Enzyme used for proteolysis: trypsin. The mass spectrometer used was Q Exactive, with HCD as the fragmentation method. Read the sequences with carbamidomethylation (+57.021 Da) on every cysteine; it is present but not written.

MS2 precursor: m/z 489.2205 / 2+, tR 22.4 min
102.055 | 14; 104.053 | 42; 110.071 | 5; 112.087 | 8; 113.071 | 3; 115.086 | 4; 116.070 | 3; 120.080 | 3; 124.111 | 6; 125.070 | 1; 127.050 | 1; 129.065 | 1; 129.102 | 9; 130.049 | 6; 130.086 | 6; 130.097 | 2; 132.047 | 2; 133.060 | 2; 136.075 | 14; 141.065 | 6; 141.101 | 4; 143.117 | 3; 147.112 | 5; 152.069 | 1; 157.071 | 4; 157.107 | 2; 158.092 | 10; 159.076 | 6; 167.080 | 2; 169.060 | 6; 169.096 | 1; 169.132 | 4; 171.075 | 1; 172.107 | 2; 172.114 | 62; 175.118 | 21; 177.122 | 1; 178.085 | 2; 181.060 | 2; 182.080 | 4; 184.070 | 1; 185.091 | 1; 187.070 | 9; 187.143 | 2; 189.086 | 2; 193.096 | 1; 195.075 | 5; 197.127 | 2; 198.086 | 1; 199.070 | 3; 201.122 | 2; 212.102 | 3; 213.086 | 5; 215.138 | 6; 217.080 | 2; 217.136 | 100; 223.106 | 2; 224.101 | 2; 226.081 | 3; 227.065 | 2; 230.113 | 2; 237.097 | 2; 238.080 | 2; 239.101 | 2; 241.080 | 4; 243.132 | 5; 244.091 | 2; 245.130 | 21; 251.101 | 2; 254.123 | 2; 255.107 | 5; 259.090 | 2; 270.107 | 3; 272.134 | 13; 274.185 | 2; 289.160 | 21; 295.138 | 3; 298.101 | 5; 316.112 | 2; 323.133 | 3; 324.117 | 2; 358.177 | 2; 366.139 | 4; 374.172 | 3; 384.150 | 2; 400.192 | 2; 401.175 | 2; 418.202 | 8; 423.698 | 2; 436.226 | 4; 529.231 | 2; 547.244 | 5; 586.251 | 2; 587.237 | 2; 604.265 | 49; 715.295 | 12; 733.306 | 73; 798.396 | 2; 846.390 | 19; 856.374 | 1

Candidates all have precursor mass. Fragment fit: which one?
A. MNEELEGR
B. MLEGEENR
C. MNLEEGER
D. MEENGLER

B

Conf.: 0.99
Marked peaks:
ion	m/z
immonium E	102.06
immonium M	104.05
immonium R-NH3	112.09
y1-H2O	157.11
y1-NH3	158.09
int(EG-CO)	159.08
int(EG-H2O)	169.06
y1	175.12
int(EG)	187.07
int(LE-CO)	215.14
a2	217.14
int(EN-H2O)	226.08
int(EE-H2O)	241.08
int(LE)	243.13
int(EN)	244.09
b2	245.13
int(EE)	259.09
y2-NH3	272.13
y2	289.16
int(EGE-H2O)	298.10
int(EGE)	316.11
b3	374.17
y3-H2O	400.19
y3-NH3	401.18
y3	418.20
y7²⁺	423.70
y4-H2O	529.23
y4	547.24
y5-H2O	586.25
y5-NH3	587.24
y5	604.27
y6-H2O	715.30
y6	733.31
y7	846.39